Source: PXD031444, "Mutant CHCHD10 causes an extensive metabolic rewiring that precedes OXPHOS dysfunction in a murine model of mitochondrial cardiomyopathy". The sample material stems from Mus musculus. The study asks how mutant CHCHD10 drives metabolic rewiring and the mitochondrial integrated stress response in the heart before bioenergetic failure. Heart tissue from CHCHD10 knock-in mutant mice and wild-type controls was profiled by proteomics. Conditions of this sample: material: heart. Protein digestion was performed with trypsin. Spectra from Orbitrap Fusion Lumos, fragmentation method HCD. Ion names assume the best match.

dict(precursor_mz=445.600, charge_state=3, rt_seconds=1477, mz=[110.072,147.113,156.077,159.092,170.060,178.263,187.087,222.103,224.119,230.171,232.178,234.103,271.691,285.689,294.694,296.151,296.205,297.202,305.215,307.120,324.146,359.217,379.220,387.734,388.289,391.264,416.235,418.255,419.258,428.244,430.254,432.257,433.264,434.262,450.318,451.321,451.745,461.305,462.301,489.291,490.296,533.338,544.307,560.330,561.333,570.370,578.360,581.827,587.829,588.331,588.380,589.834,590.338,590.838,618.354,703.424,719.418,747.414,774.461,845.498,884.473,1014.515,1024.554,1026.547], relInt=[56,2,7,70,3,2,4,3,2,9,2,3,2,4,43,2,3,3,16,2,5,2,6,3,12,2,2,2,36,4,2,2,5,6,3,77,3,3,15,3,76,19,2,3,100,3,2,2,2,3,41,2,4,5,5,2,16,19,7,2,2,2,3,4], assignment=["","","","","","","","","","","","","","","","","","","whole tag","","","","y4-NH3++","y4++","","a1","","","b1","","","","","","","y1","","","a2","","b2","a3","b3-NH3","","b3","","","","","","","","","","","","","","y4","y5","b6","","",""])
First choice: (+304.21)-NAAPPEK(+304.21) 65%